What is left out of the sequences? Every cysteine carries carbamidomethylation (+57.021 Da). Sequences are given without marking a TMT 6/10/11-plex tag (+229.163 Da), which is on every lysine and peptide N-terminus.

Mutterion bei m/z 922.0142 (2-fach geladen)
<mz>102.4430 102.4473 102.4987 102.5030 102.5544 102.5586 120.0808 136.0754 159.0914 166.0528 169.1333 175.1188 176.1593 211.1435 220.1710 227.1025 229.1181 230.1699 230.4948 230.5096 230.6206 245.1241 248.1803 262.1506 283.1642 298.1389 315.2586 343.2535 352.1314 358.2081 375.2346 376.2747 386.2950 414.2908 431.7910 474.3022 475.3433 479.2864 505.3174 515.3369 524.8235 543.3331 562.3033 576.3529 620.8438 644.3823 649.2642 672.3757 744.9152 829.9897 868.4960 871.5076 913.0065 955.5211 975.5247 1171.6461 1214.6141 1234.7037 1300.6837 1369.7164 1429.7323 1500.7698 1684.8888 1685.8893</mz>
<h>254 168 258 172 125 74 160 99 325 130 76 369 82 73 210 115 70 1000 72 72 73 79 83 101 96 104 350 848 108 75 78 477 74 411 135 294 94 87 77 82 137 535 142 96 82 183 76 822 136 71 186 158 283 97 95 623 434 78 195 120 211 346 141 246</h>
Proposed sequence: LAEEPVSWVEVLSR [0.99]
Calculated mass: 1842.0090 Da; Matched intensity: 61%; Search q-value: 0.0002; Stretches of unproven order: P5-V6, W8-E10
Ion assignments: 230.1699 -> whole tag | 343.2535 -> b(1) | 672.3757 -> b(4) | 1171.6461 -> y(10) | 543.3331 -> b(3) | 414.2908 -> b(2) | 175.1188 -> y(1) | 315.2586 -> a(1) | 1500.7698 -> y(13) | 159.0914 -> immonium W | 474.3022 -> y(4) | 913.0065 -> prec-H2O++ | 1429.7323 -> y(12) | 1300.6837 -> y(11) | 868.4960 -> b(6) | 644.3823 -> a(4) | 1369.7164 -> b(10) | 227.1025 -> int. EP | 262.1506 -> y(2) | 955.5211 -> b(7) | 975.5247 -> y(8) | 515.3369 -> a(3) | 245.1241 -> y(2)-NH3 | 375.2346 -> y(3) | 358.2081 -> y(3)-NH3 | 386.2950 -> a(2) | 229.1181 -> int. VE

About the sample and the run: The sample was prepared from Oceanidesulfovibrio marinus. Experimental condition: run type: fraction series; strain: CS1; material: cells. Digest: trypsin. The spectra come from Q Exactive Plus, and fragmentation was by HCD.